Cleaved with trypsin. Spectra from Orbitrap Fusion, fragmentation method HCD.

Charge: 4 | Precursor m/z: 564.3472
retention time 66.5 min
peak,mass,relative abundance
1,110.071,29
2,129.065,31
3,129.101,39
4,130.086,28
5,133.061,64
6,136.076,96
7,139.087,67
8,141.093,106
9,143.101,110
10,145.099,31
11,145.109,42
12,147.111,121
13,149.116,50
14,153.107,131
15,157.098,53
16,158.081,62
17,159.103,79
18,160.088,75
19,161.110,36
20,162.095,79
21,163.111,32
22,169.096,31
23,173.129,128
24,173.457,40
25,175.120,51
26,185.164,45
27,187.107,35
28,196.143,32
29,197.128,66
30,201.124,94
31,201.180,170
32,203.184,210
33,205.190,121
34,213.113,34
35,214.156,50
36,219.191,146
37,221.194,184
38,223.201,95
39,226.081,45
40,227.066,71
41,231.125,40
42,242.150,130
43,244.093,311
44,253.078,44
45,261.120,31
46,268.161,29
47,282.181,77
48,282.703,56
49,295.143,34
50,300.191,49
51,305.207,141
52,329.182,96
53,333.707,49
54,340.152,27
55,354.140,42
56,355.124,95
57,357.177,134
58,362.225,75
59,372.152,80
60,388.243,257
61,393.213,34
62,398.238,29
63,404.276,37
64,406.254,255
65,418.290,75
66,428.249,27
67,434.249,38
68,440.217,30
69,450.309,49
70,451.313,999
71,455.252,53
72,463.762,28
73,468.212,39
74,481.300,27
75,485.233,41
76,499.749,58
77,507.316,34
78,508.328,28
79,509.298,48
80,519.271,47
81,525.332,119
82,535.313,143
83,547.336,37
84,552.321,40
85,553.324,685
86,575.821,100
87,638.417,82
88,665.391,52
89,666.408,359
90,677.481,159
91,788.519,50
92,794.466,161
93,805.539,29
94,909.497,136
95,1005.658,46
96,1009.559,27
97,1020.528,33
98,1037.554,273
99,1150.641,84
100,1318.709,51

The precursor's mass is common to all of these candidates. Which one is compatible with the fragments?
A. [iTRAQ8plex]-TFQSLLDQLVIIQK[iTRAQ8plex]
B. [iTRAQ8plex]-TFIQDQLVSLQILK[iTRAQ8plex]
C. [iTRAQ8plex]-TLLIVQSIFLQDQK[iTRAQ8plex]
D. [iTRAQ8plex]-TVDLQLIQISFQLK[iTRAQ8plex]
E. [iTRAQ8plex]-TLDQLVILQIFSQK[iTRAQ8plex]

Choice B ([iTRAQ8plex]-TFIQDQLVSLQILK[iTRAQ8plex]). b and y ions matched in the spectrum: 4 for A, 12 for B, 2 for C, 3 for D and 4 for E.

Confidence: 99%
Explained peaks:
y1 451.313
b2 553.324
b3 666.408
b6 1037.554
b1 406.254
b4 794.466
y3 677.481
b2-18 535.313
b5 909.497
a2 525.332
internal SLQ 329.182
b7 1150.641
a3 638.417
internal LVS-18 282.181
y2^2 282.703
b9-18 1318.709
y4-17 788.519
internal LVS 300.191
y6 1005.658
internal IQDQ 485.233
b6-17 1020.528
y4 805.539
internal QLVS 428.249
a6 1009.559